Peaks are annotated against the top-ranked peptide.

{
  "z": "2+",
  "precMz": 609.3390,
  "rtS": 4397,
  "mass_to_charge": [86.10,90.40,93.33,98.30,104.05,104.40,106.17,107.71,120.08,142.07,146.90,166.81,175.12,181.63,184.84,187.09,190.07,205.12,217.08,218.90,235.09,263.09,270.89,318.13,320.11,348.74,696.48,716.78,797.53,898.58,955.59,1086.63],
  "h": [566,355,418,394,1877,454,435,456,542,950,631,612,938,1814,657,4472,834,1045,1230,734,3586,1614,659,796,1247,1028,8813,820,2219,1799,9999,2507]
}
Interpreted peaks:
175.12	y1 +R
696.48	y6
348.74	y6^2
797.53	y7 +T
898.58	y8 +T
955.59	y9 +G
1086.63	y10 +M
263.09	b2 +MM
320.11	b3 +G
235.09	a2
86.10	imm L/I
104.05	imm M
Top hit: MMGTTPVIIVR
Match confidence: almost certain
Modified residues: none
Mass error: -3.1 ppm
Share of listed intensity explained: 66%
Bond coverage: 6 of 10
Neutral mass: 1216.663 Da
Order not fixed by the main ion series: P6-V10

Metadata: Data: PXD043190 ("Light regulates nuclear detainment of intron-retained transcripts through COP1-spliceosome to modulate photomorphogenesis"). The material is from Arabidopsis thaliana. Sample conditions: genotype: DCS2 overexpression (YFP tag); treatment: immunoprecipitation bait DCS2 (YFP tag). Cleaved with trypsin. Instrument and fragmentation method: Orbitrap Fusion, HCD.